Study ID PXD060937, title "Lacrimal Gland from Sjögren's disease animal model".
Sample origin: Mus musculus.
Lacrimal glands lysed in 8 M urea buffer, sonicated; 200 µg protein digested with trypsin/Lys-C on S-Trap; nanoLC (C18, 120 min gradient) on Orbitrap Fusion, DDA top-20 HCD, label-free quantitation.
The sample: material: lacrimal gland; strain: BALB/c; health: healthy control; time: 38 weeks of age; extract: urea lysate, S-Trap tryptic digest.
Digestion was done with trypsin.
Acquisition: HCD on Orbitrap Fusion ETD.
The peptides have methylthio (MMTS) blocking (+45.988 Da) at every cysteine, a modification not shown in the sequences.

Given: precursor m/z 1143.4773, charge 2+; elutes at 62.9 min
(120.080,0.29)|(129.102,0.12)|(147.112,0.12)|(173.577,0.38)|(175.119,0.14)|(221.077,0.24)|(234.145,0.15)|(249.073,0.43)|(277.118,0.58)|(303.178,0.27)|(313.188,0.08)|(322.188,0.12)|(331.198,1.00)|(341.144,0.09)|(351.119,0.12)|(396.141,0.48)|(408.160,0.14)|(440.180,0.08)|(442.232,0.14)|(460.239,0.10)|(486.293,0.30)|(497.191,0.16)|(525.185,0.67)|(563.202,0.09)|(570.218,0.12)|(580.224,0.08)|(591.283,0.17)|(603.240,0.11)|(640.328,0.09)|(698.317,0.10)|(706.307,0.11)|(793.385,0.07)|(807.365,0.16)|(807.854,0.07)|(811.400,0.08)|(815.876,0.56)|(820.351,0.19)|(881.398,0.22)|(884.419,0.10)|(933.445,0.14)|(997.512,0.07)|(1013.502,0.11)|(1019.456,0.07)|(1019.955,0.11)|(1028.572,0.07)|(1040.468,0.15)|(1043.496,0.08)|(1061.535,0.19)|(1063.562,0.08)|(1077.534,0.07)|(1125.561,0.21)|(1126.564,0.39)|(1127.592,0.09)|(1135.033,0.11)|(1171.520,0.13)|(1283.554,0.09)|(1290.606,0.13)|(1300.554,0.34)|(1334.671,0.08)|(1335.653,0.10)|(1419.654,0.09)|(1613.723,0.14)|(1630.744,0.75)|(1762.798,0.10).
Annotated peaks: imm(F) 120.080; y1-18 129.102; y1 147.112; a2 221.077; y2 234.145; b2 249.073; int FE 277.118; y3-18 313.188; y3 331.198; int PNE 341.144; b3 396.141; int FEM 408.160; y4-18 442.232; y4 460.239; a4 497.191; b4 525.185; int PNEND 570.218; y5 591.283; int PNENDK 698.317; y6 706.307; y14-17^2 807.365; y14^2 815.876; y7 820.351; y15^2 881.398; y8 933.445; y17^2 1019.456; y17^2 M+1 1019.955; y9 1061.535; y11 1290.606; y12 1419.654; y14-17 1613.723; y14 1630.744
Putative peptide: CVFEMPNENDKLNDMEPSK
Match confidence: 0.99
Mods: only the fixed ones | Error: -3.2 ppm | Intensity explained: 65% | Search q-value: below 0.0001 | From protein: Vesicle-associated membrane protein-associated protein A (Vapa, Q9WV55) | Position in protein: 128-146 | Species: Mus musculus | Order taken from the database: C1-V2, P6-N7, N9-D10